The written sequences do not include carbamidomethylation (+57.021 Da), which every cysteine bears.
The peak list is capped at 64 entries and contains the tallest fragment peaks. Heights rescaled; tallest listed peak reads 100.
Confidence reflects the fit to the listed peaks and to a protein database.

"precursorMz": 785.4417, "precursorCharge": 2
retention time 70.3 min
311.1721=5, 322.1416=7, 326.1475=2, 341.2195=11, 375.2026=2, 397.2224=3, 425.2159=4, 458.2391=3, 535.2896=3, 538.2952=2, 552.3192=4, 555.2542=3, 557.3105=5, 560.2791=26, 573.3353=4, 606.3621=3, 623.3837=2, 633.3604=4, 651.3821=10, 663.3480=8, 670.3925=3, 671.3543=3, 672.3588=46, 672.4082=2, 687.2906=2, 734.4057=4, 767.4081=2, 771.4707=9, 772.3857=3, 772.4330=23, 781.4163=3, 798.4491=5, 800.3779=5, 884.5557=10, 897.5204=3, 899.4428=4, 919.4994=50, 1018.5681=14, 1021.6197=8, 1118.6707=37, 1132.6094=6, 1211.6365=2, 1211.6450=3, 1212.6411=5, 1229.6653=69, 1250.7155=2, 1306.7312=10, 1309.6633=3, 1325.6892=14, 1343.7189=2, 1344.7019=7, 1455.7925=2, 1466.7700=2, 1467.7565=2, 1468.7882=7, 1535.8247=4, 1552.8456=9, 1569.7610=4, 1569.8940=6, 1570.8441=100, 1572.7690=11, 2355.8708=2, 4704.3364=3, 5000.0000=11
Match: LINPNVFVLGQEAR, confident
Intensity explained: 54%
Bond coverage: 9 of 13
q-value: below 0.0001
Residues the ladder does not order: G10-Q11, E12-R14
Marked peaks:
311.17	PNV internal
326.15	NPN internal
341.22	b(3)
375.20	y(3)
425.22	NPNV internal
458.24	PNVF internal
535.29	b(5)-17
552.32	b(5)
557.31	PNVFV internal
560.28	y(5)
623.38	a(6)
651.38	b(6)
663.35	y(12)-18^2
670.39	PNVFVL internal
672.36	y(12)^2
772.43	y(7)
781.42	b(7)-17
798.45	b(7)
897.52	b(8)
919.50	y(8)
1018.57	y(9)
1132.61	y(10)
1211.65	y(11)-18
1212.64	y(11)-17
1229.67	y(11)
1306.73	b(12)-18
1325.69	y(12)-18
1343.72	y(12)

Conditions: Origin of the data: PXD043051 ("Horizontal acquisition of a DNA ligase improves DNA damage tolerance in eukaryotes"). The sample was obtained from Adineta vaga. Conditions of this sample: material: whole animal soluble protein extract. Digestion enzyme: trypsin. MS instrument: timsTOF Pro.